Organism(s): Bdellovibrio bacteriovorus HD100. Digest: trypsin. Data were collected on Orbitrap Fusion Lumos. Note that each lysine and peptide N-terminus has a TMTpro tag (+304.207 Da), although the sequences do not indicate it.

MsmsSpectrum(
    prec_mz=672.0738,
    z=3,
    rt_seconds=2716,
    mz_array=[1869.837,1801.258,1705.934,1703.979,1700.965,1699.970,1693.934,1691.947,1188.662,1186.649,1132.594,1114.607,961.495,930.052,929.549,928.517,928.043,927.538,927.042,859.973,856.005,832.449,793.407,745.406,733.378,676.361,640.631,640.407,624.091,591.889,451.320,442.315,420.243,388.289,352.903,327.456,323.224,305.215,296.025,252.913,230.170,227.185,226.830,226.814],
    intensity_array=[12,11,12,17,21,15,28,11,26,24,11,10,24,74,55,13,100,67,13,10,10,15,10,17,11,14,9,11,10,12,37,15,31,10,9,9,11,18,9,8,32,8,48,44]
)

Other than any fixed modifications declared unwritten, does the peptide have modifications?
None to report.

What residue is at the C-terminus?
K = lysine.

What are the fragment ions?
- 451.320: y1
- 420.243: b1
- 961.495: b6
- 305.215: tag ion
- 832.449: b5
- 442.315: y2++
- 676.361: b3
- 591.889: y5++
- 733.378: b4

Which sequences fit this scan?
DQQGVEVAKK (prob. 0.99)

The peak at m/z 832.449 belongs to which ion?
m/z 832.449 is due to b5, that is, the first 5 residues (DQQGV), charge 1+.

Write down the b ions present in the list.
b1, b3, b4, b5 and b6.

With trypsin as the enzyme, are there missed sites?
1 missed, following K9.

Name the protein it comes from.
Transcription termination factor Rho (rho, Q6MRL2), residues 6 to 15.